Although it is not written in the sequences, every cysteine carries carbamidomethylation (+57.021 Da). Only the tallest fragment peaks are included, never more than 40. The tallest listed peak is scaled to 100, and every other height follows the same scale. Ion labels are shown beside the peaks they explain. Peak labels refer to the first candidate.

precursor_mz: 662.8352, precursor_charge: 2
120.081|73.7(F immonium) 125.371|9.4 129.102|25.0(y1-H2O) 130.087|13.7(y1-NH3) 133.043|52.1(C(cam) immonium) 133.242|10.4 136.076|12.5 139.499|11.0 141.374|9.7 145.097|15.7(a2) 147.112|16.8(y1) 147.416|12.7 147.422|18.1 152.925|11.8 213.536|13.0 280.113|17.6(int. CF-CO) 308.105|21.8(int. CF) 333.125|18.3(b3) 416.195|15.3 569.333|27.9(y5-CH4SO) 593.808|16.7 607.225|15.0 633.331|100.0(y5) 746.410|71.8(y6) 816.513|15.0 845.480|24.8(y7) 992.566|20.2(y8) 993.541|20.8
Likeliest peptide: TACFVLPM(ox)LEK
Posterior probability: 99%
Modified residues: oxidation on M8 | Share of listed intensity explained: 72% | Organism: Trichoplusia ni | Order not shown by the fragments: T1-C3, P7-E10

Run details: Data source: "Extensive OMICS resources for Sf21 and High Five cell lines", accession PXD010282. Species in the dataset: Spodoptera frugiperda and Trichoplusia ni. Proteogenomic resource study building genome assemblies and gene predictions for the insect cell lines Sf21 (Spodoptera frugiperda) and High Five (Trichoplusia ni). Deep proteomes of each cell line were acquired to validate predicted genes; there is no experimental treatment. Sample details: strain: High Five; material: cells; extract: tryptic peptides, high pH reversed-phase prefractionated; method: MaxQuant Andromeda peak list, HCD FTMS. Digestion of the proteins employed trypsin. Where isotope peaks gave a fragment's charge, it was converted to its singly charged m/z.